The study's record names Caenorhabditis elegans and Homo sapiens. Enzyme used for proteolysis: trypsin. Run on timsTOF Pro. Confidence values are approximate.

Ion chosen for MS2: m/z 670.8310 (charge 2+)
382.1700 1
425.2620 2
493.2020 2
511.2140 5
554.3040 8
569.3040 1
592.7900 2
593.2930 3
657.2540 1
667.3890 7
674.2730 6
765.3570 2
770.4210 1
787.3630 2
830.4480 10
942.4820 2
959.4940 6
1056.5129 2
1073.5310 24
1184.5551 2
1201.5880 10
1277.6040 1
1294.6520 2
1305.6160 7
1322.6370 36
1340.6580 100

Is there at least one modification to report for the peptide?
Yes, modified as follows: acetylation on the N-terminus.

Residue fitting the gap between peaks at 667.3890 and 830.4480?
A gap of 163.0590 fits tyrosine (Y), residue mass 163.0633.

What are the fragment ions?
1340.6580 = precursor; 1073.5310 = y8; 830.4480 = y6; 1201.5880 = y9; 554.3040 = y4; 667.3890 = y5; 959.4940 = y7; 674.2730 = b5; 511.2140 = b4; 425.2620 = y3; 1184.5551 = y9-NH3; 787.3630 = b6; 1056.5129 = y8-NH3; 942.4820 = y7-NH3; 592.7900 = y9-NH3++; 493.2020 = b4-H2O; 382.1700 = b3; 657.2540 = b5-NH3

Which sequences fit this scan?
#1 (ac)-PQNEYIELHR, 99%

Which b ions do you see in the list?
b3, b4, b5 and b6.

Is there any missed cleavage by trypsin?
No, none.

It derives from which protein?
Ribosome biogenesis protein NSA2 homolog (NSA2, O95478, Homo sapiens), residues 2 to 11.

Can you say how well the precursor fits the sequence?
m/z calculated: 670.8333. Resulting error: -3.4 ppm.